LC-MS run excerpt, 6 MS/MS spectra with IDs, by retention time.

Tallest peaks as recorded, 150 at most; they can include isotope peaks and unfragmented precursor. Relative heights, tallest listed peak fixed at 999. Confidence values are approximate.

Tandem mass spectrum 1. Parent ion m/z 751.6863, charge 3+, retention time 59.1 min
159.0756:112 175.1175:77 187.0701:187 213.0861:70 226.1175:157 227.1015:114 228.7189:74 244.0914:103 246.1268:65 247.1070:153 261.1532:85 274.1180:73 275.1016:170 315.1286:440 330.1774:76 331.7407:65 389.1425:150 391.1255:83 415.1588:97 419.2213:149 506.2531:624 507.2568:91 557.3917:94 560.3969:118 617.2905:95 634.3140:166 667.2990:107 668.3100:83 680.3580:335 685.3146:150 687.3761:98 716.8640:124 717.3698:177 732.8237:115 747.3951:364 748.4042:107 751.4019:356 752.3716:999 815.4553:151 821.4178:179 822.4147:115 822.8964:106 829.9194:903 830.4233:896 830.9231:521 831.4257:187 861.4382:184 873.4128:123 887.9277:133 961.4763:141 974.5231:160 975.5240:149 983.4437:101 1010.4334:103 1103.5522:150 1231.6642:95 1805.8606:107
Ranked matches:
* ADQYDPESNKEINLQSGTNK at M+2 (confidence 95%)
Formula: C93H147N27O38; Theoretical neutral mass: 2250.0400 Da; Share of listed intensity explained: 61%
Ions assigned:
| m/z | ion |
|---|---|
| 159.0756 | a2 |
| 187.0701 | b2 |
| 213.0861 | internal DP |
| 227.1015 | internal PE |
| 244.0914 | internal DQ |
| 261.1532 | y2 |
| 315.1286 | b3 |
| 330.1774 | internal SNK |
| 419.2213 | y4 |
| 506.2531 | y5 |
| 507.2568 | y5 iso1 |
| 617.2905 | y6-NH3 |
| 634.3140 | y6 |
| 685.3146 | internal PESNKE |
| 716.8640 | y13^2 |
| 717.3698 | y13^2 iso1 |
| 747.3951 | y7 |
| 748.4042 | y7 iso1 |
| 821.4178 | y15-NH3^2 |
| 829.9194 | y15^2 |
| 830.4233 | y15^2 iso1 |
| 830.9231 | y15^2 iso2 |
| 831.4257 | y15^2 iso3 |
| 861.4382 | y8 |
| 873.4128 | b15^2 |
| 974.5231 | y9 |
| 975.5240 | y9 iso1 |
| 1103.5522 | y10 |
| 1231.6642 | y11 |

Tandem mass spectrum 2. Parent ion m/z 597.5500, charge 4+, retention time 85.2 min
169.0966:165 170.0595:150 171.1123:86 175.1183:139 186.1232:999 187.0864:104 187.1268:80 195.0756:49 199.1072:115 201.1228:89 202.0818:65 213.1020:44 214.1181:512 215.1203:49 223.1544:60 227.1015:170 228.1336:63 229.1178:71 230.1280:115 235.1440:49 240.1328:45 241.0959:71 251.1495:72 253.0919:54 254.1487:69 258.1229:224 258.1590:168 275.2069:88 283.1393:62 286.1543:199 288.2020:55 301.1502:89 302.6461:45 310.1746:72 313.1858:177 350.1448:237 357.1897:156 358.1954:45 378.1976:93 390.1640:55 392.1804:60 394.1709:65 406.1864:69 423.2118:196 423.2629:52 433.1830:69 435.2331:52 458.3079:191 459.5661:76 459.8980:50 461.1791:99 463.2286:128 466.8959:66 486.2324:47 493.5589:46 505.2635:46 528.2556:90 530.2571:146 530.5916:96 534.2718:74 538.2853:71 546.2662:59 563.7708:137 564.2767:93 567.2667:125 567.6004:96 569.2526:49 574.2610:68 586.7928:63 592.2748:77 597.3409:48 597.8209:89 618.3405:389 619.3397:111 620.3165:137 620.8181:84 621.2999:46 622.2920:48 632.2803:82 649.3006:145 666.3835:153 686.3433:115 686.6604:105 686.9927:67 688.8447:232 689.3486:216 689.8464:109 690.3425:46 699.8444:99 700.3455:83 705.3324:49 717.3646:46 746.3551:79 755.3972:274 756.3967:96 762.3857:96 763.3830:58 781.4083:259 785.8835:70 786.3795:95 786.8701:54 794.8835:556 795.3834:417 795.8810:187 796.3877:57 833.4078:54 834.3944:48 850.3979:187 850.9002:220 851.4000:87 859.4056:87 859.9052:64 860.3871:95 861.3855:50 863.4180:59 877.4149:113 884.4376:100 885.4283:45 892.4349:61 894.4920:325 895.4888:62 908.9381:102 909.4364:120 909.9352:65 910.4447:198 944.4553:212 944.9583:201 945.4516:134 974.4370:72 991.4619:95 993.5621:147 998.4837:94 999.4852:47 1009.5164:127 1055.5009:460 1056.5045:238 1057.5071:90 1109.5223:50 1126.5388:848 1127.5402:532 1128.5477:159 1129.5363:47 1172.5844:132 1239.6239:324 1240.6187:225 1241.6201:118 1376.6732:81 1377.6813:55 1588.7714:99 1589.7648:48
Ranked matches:
* NVVWAVEPDHLAGNEHC(+57.02)GIIR at M+1 (confidence 99%)
Formula: C104H160N32O31S; Theoretical neutral mass: 2385.1648 Da; Share of listed intensity explained: 69%
Ions assigned:
| m/z | ion |
|---|---|
| 171.1123 | internal AV |
| 175.1183 | y1 |
| 186.1232 | a2 |
| 187.1268 | a2 iso1 |
| 199.1072 | internal EP-CO |
| 201.1228 | internal VE-CO |
| 214.1181 | b2 |
| 215.1203 | b2 iso1 |
| 223.1544 | internal HL-CO |
| 227.1015 | internal EP |
| 229.1178 | internal VE |
| 230.1280 | internal WA-CO |
| 251.1495 | internal HL |
| 253.0919 | internal DH |
| 258.1229 | internal WA |
| 258.1590 | internal VW-CO |
| 286.1543 | internal VW |
| 288.2020 | y2 |
| 313.1858 | b3 |
| 350.1448 | internal PDH |
| 357.1897 | internal VWA |
| 358.1954 | internal VWA iso1 |
| 378.1976 | y6^2 |
| 458.3079 | y4 |
| 459.5661 | y12^3 |
| 459.8980 | y12^3 iso1 |
| 463.2286 | internal PDHL |
| 486.2324 | internal WAVE |
| 528.2556 | y9^2 |
| 530.2571 | y14^3 |
| 530.5916 | y14^3 iso1 |
| 563.7708 | y10^2 |
| 564.2767 | y10^2 iso1 |
| 618.3405 | y5 |
| 619.3397 | y5 iso1 |
| 620.3165 | y11^2 |
| 620.8181 | y11^2 iso1 |
| 686.3433 | b13-NH3^2 |
| 688.8447 | y12^2 |
| 689.3486 | y12^2 iso1 |
| 689.8464 | y12^2 iso2 |
| 690.3425 | y12^2 iso3 |
| 746.3551 | y13^2 |
| 755.3972 | y6 |
| 756.3967 | y6 iso1 |
| 785.8835 | y14-H2O^2 |
| 786.3795 | y14-NH3^2 |
| 794.8835 | y14^2 |
| 795.3834 | y14^2 iso1 |
| 795.8810 | y14^2 iso2 |
| 796.3877 | y14^2 iso3 |
| 850.3979 | y15-H2O^2 |
| 850.9002 | y15-NH3^2 |
| 851.4000 | y15-NH3^2 iso1 |
| 859.4056 | y15^2 |
| 859.9052 | y15^2 iso1 |
| 884.4376 | y7 |
| 908.9381 | y16^2 |
| 909.4364 | y16^2 iso1 |
| 909.9352 | y16^2 iso2 |
| 944.4553 | y17^2 |
| 944.9583 | y17^2 iso1 |
| 945.4516 | y17^2 iso2 |
| 998.4837 | y8 |
| 999.4852 | y8 iso1 |
| 1055.5009 | y9 |
| 1056.5045 | y9 iso1 |
| 1057.5071 | y9 iso2 |
| 1109.5223 | y10-NH3 |
| 1126.5388 | y10 |
| 1127.5402 | y10 iso1 |
| 1128.5477 | y10 iso2 |
| 1129.5363 | b10-H2O |
| 1239.6239 | y11 |
| 1240.6187 | y11 iso1 |
| 1241.6201 | y11 iso2 |
| 1376.6732 | y12 |
| 1377.6813 | y12 iso1 |
| 1588.7714 | y14 |
| 1589.7648 | y14 iso1 |

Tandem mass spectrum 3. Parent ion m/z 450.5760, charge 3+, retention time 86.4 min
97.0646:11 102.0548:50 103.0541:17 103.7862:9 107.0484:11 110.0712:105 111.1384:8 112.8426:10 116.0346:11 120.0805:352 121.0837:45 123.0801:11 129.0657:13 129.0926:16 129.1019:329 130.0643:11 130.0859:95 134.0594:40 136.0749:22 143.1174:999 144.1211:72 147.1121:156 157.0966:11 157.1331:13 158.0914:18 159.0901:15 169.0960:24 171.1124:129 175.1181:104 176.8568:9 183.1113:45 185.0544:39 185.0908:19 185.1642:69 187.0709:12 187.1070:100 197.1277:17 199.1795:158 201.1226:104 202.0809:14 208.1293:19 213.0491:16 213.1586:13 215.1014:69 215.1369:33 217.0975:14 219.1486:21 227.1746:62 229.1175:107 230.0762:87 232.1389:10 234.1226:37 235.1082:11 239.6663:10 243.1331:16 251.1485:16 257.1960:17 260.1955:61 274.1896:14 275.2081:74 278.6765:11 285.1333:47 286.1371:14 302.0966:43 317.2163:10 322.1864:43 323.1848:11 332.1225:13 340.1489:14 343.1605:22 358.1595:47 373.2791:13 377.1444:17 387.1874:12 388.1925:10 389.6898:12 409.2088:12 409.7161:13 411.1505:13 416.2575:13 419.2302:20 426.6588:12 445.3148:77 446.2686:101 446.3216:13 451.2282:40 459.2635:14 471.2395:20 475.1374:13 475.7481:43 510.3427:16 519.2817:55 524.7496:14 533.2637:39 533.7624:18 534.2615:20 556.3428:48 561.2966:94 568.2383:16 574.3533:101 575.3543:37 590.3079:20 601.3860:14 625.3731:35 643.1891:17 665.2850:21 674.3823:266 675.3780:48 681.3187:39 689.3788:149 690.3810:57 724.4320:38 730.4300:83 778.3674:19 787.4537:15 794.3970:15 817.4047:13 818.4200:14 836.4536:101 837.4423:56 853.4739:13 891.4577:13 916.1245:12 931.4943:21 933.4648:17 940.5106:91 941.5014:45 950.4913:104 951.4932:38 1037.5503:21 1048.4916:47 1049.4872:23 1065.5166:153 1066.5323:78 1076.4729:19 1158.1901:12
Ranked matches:
* GIIDNFDEGLKK at M+1 (confidence 99%)
Formula: C60H97N15O20; Theoretical neutral mass: 1347.7034 Da; Share of listed intensity explained: 58%
Ions assigned:
| m/z | ion |
|---|---|
| 102.0548 | Imm-E |
| 120.0805 | Imm-F |
| 121.0837 | Imm-F iso1 |
| 129.1019 | y1-H2O |
| 130.0859 | y1-NH3 |
| 143.1174 | a2 |
| 144.1211 | a2 iso1 |
| 147.1121 | y1 |
| 171.1124 | b2 |
| 187.0709 | internal EG |
| 199.1795 | internal II-CO |
| 201.1226 | internal ID-CO |
| 202.0809 | internal DN-CO |
| 227.1746 | internal II |
| 229.1175 | internal ID |
| 230.0762 | internal DN |
| 257.1960 | y2-H2O |
| 275.2081 | y2 |
| 278.6765 | y5-H2O^2 |
| 302.0966 | internal DEG |
| 343.1605 | internal IDN |
| 377.1444 | internal DNF |
| 445.3148 | y4 |
| 446.3216 | y4 iso1 |
| 475.7481 | y8^2 |
| 524.7496 | y9-NH3^2 |
| 533.2637 | y9^2 |
| 533.7624 | y9^2 iso1 |
| 534.2615 | y9^2 iso2 |
| 556.3428 | y5-H2O |
| 574.3533 | y5 |
| 575.3543 | y5 iso1 |
| 689.3788 | y6 |
| 690.3810 | y6 iso1 |
| 836.4536 | y7 |
| 933.4648 | y8-NH3 |
| 950.4913 | y8 |
| 951.4932 | y8 iso1 |
| 1048.4916 | y9-NH3 |
| 1049.4872 | y9-NH3 iso1 |
| 1065.5166 | y9 |

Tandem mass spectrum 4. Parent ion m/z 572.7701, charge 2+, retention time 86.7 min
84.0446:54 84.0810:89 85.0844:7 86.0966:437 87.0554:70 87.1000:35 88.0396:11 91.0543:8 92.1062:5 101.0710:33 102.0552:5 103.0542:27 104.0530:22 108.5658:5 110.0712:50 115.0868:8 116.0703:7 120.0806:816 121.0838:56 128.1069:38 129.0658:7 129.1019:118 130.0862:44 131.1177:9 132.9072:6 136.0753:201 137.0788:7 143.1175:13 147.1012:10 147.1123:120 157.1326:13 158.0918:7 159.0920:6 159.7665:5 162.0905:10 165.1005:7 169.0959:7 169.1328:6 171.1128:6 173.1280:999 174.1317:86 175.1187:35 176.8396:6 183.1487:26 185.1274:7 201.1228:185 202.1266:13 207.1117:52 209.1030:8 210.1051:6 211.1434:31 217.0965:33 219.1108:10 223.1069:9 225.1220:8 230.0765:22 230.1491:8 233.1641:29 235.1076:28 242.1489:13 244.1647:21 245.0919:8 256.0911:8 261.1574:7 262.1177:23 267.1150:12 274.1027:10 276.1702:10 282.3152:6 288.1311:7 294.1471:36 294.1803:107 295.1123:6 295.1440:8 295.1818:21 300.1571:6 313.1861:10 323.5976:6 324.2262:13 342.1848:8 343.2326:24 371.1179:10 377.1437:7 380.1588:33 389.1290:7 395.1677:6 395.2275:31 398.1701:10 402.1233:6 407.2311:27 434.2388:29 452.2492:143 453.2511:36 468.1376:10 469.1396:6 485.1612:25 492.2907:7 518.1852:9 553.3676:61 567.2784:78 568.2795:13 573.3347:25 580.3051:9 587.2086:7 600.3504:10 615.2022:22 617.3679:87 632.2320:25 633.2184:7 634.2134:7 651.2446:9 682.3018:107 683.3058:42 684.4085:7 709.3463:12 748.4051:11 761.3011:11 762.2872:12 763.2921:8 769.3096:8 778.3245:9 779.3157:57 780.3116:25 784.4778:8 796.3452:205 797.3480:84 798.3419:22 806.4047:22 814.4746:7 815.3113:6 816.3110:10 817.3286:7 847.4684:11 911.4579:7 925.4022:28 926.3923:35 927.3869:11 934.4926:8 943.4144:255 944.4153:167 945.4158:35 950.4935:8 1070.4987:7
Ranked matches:
* SLFNDDGTFK at M+1 (confidence 99%)
Formula: C51H74N12O18; Theoretical neutral mass: 1142.5244 Da; Share of listed intensity explained: 74%
Ions assigned:
| m/z | ion |
|---|---|
| 84.0810 | Imm-K-NH3 |
| 85.0844 | Imm-K-NH3 iso1 |
| 86.0966 | Imm-L/I |
| 87.0554 | Imm-N |
| 87.1000 | Imm-L/I iso1 |
| 88.0396 | Imm-D |
| 120.0806 | Imm-F |
| 121.0838 | Imm-F iso1 |
| 129.1019 | y1-H2O |
| 130.0862 | y1-NH3 |
| 147.1123 | y1 |
| 173.1280 | a2 |
| 174.1317 | a2 iso1 |
| 201.1228 | b2 |
| 202.1266 | b2 iso1 |
| 230.0765 | internal ND |
| 233.1641 | internal LF-CO |
| 256.0911 | internal DGT-H2O |
| 261.1574 | internal LF |
| 262.1177 | internal FN |
| 274.1027 | internal DGT |
| 276.1702 | y2-H2O |
| 294.1803 | y2 |
| 295.1818 | y2 iso1 |
| 377.1437 | internal FND |
| 389.1290 | internal DDGT |
| 395.2275 | y3 |
| 402.1233 | internal NDDG |
| 434.2388 | y4-H2O |
| 452.2492 | y4 |
| 453.2511 | y4 iso1 |
| 567.2784 | y5 |
| 568.2795 | y5 iso1 |
| 682.3018 | y6 |
| 683.3058 | y6 iso1 |
| 779.3157 | y7-NH3 |
| 796.3452 | y7 |
| 797.3480 | y7 iso1 |
| 925.4022 | y8-H2O |
| 926.3923 | y8-NH3 |
| 943.4144 | y8 |
| 944.4153 | y8 iso1 |
| 945.4158 | y8 iso2 |

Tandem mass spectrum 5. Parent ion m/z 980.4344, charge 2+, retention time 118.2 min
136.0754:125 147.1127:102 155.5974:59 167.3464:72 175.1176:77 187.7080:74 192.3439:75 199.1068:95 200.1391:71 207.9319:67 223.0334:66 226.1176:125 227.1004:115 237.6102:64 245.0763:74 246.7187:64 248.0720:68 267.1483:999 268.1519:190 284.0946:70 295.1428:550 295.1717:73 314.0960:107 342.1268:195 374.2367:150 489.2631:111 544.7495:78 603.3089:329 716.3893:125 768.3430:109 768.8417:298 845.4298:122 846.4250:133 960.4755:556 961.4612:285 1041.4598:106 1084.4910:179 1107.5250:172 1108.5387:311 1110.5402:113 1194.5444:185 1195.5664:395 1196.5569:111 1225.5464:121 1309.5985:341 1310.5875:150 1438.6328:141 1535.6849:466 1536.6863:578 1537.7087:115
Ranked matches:
* FFEPEDSFDEINDNIK at M+1 (confidence 99%)
Formula: C88H123N19O32; Theoretical neutral mass: 1957.8582 Da; Share of listed intensity explained: 64%
Ions assigned:
| m/z | ion |
|---|---|
| 147.1127 | y1 |
| 199.1068 | internal EP-CO |
| 227.1004 | internal EP |
| 245.0763 | internal ED |
| 267.1483 | a2 |
| 268.1519 | a2 iso1 |
| 295.1428 | b2 |
| 342.1268 | internal PED |
| 374.2367 | y3 |
| 489.2631 | y4 |
| 603.3089 | y5 |
| 716.3893 | y6 |
| 768.3430 | y13^2 |
| 768.8417 | y13^2 iso1 |
| 845.4298 | y7 |
| 960.4755 | y8 |
| 1107.5250 | y9 |
| 1194.5444 | y10 |
| 1309.5985 | y11 |
| 1438.6328 | y12 |
| 1535.6849 | y13 |
| 1536.6863 | y13 iso1 |

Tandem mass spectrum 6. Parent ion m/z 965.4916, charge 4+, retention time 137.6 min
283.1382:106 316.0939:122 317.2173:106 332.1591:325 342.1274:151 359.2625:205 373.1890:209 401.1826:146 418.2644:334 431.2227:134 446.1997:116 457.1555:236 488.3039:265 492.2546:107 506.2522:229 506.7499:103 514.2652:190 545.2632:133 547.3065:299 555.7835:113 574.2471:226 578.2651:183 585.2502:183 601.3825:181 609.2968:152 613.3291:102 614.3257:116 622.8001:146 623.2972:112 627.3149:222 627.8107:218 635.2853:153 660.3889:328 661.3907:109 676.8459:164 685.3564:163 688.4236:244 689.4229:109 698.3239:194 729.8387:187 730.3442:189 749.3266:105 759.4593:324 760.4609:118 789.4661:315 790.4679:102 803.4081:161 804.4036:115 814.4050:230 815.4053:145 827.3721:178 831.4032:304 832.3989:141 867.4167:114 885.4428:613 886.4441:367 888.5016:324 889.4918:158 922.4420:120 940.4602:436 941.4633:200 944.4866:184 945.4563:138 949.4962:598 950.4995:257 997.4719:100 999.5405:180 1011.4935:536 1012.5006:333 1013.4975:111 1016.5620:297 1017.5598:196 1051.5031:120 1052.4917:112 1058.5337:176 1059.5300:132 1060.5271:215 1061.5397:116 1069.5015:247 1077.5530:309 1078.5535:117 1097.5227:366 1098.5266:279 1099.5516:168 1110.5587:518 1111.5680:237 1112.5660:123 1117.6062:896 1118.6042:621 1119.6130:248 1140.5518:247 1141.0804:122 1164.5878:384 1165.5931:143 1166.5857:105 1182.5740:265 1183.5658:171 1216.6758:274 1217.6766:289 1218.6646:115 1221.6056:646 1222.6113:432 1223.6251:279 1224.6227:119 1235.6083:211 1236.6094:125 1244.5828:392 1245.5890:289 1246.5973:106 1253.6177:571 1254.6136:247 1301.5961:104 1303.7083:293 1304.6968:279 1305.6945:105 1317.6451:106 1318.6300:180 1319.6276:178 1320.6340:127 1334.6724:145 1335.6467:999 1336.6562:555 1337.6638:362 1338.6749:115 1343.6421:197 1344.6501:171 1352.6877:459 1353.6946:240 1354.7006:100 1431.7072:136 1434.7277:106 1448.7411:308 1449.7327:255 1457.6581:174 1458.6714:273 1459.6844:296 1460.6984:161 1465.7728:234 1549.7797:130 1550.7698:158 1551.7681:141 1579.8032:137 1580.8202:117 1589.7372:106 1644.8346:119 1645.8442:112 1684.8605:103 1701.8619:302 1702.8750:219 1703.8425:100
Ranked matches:
* ELPDEDKIELAVINPAYVM(+15.99)GPVINGSQC(+57.02)TSLEIVK at M+1 (confidence 85%)
* ELPDEDKIELAVIN(+0.98)PAYVM(+15.99)GPVINGSQC(+57.02)TSLEIVK (confidence 10%)
Formula: C169H277N41O57S2; Theoretical neutral mass: 3856.9478 Da; Share of listed intensity explained: 47%
Ions assigned (top candidate):
| m/z | ion |
|---|---|
| 283.1382 | internal NPA |
| 332.1591 | internal PAY |
| 342.1274 | internal PDE |
| 359.2625 | y3 |
| 401.1826 | internal VM(+15.99)GP |
| 431.2227 | internal PAYV |
| 446.1997 | internal NPAY |
| 457.1555 | internal PDED |
| 488.3039 | y4 |
| 585.2502 | internal PDEDK |
| 601.3825 | y5 |
| 627.3149 | b11^2 |
| 627.8107 | b11^2 iso1 |
| 635.2853 | internal PAYVM(+15.99)G |
| 676.8459 | b12^2 |
| 688.4236 | y6 |
| 689.4229 | y6 iso1 |
| 789.4661 | y7 |
| 790.4679 | y7 iso1 |
| 814.4050 | y15-NH3^2 |
| 827.3721 | b7 |
| 922.4420 | b8-H2O |
| 940.4602 | b8 |
| 941.4633 | b8 iso1 |
| 949.4962 | y8 |
| 950.4995 | y8 iso1 |
| 1051.5031 | b9-H2O |
| 1060.5271 | y9-NH3 |
| 1061.5397 | y9-NH3 iso1 |
| 1069.5015 | b9 |
| 1077.5530 | y9 |
| 1078.5535 | y9 iso1 |
| 1164.5878 | y10 |
| 1165.5931 | y10 iso1 |
| 1182.5740 | b10 |
| 1221.6056 | y11 |
| 1222.6113 | y11 iso1 |
| 1223.6251 | y11 iso2 |
| 1224.6227 | y11 iso3 |
| 1235.6083 | b11-H2O |
| 1236.6094 | b11-H2O iso1 |
| 1253.6177 | b11 |
| 1254.6136 | b11 iso1 |
| 1317.6451 | y12-H2O |
| 1318.6300 | y12-NH3 |
| 1319.6276 | y12-NH3 iso1 |
| 1320.6340 | y12-NH3 iso2 |
| 1334.6724 | b12-H2O |
| 1335.6467 | y12 |
| 1336.6562 | y12 iso1 |
| 1337.6638 | y12 iso2 |
| 1338.6749 | y12 iso3 |
| 1352.6877 | b12 |
| 1353.6946 | b12 iso1 |
| 1354.7006 | b12 iso2 |
| 1431.7072 | y13-NH3 |
| 1448.7411 | y13 |
| 1449.7327 | y13 iso1 |
| 1465.7728 | b13 |
| 1579.8032 | b14 |
| 1580.8202 | b14 iso1 |
| 1644.8346 | y15 |
| 1645.8442 | y15 iso1 |
| 1684.8605 | y16-NH3 |
| 1701.8619 | y16 |
| 1702.8750 | y16 iso1 |

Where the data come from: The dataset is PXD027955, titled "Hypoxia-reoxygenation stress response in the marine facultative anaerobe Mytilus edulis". Sample source (organism): Mytilus edulis. Recorded for this sample: material: digestive gland mitochondria; extract: phosphoprotein enrichment; treatment: normoxic control. The proteins had been digested by trypsin. Measurements were performed with Q Exactive as the instrument.